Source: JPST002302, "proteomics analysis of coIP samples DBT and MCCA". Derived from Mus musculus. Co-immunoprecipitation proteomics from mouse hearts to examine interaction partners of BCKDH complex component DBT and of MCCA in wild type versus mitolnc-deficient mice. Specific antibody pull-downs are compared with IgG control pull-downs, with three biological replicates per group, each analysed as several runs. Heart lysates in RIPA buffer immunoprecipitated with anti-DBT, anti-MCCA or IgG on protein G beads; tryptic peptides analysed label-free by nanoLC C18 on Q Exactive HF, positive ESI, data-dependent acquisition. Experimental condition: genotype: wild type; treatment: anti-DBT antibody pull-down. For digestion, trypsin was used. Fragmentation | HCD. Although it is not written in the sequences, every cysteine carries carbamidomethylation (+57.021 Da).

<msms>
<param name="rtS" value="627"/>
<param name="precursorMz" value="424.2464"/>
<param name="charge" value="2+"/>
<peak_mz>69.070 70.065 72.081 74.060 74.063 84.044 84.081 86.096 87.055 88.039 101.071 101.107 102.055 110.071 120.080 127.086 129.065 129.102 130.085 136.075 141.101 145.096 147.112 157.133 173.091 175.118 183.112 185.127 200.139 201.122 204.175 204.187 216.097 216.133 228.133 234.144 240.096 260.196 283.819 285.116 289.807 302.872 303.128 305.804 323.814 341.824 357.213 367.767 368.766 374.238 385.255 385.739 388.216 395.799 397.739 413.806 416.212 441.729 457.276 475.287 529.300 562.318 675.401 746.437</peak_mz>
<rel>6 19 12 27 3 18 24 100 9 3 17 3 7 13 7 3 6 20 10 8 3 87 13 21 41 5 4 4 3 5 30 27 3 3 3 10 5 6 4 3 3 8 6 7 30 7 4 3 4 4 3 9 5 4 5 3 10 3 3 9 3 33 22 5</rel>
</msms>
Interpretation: TAISTNIK, 0.99
Modified residues: none; Calculated monoisotopic mass: 846.4811 Da; Precursor error: -3.3 ppm; Matched intensity: 61%; Backbone bonds with an ion: 7 of 7; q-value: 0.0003; From protein: 5-oxoprolinase (Oplah, Q8K010); Position in protein: 759-766; Taxon: Mus musculus; Observed mass: 846.478 Da; Stretches of unproven order: none
Fragment assignments:
74.060: a1
84.081: K-NH3 immonium
86.096: L/I immonium
87.055: N immonium
101.107: K immonium
129.102: y1-H2O
130.085: y1-NH3
145.096: a2
147.112: y1
157.133: internal AI-CO
173.091: b2
183.112: internal IS-H2O
185.127: internal AI
200.139: internal NI-CO
201.122: internal IS
216.097: internal TN
228.133: internal NI
260.196: y2
285.116: internal STN-H2O
303.128: internal STN
357.213: y3-NH3
374.238: y3
416.212: internal ISTN
457.276: y4-H2O
475.287: y4
562.318: y5
675.401: y6
746.437: y7